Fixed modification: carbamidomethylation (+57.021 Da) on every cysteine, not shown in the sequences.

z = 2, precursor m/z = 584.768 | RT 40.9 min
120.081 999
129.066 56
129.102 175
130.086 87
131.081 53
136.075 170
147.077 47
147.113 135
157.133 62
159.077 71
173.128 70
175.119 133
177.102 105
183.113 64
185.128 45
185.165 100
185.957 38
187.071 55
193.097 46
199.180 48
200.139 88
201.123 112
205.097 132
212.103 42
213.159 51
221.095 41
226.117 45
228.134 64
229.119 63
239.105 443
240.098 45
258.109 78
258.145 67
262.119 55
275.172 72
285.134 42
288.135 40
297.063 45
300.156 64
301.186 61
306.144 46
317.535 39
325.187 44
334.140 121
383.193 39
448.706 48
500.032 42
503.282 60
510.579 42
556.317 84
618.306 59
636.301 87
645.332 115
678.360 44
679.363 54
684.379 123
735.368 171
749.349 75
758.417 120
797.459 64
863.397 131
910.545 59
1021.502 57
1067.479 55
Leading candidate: TGFNMDDLQK
Probability correct: 99%
Alternatives: nothing close
Modified residues: none
Molecular formula: C49H77N13O18S
Share of listed intensity explained: 35%
Backbone bonds with an ion: 8 of 9
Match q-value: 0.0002
Residues whose order the peaks leave open: D7-L8
Labelled peaks:
120.081 999 imm(F)
129.066 56 unknown
129.102 175 y1-H2O
130.086 87 y1-NH3
131.081 53 a2
136.075 170 unknown
147.077 47 unknown
147.113 135 y1
157.133 62 unknown
159.077 71 b2
173.128 70 unknown
175.119 133 unknown
177.102 105 unknown
183.113 64 unknown
185.128 45 unknown
185.165 100 unknown
185.957 38 unknown
187.071 55 unknown
193.097 46 unknown
199.180 48 unknown
200.139 88 unknown
201.123 112 unknown
205.097 132 unknown
212.103 42 unknown
213.159 51 unknown
221.095 41 unknown
226.117 45 unknown
228.134 64 unknown
229.119 63 unknown
239.105 443 unknown
240.098 45 unknown
258.109 78 unknown
258.145 67 y2-NH3
262.119 55 unknown
275.172 72 y2
285.134 42 unknown
288.135 40 b3-H2O
297.063 45 unknown
300.156 64 unknown
301.186 61 unknown
306.144 46 b3
317.535 39 unknown
325.187 44 unknown
334.140 121 unknown
383.193 39 unknown
448.706 48 unknown
500.032 42 unknown
503.282 60 y4
510.579 42 unknown
556.317 84 unknown
618.306 59 y5
636.301 87 unknown
645.332 115 unknown
678.360 44 unknown
679.363 54 unknown
684.379 123 unknown
735.368 171 unknown
749.349 75 y6
758.417 120 unknown
797.459 64 unknown
863.397 131 y7
910.545 59 unknown
1021.502 57 unknown
1067.479 55 y9

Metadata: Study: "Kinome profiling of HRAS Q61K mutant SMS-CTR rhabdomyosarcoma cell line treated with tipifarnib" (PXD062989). Material from Homo sapiens was analysed. The sample: strain: SMS-CTR; material: rhabdomyosarcoma cell line; genotype: HRAS Q61K mutant; extract: multiplexed kinase inhibitor bead enrichment. The protease used was trypsin. Which instrument and fragmentation? Q Exactive HF and HCD.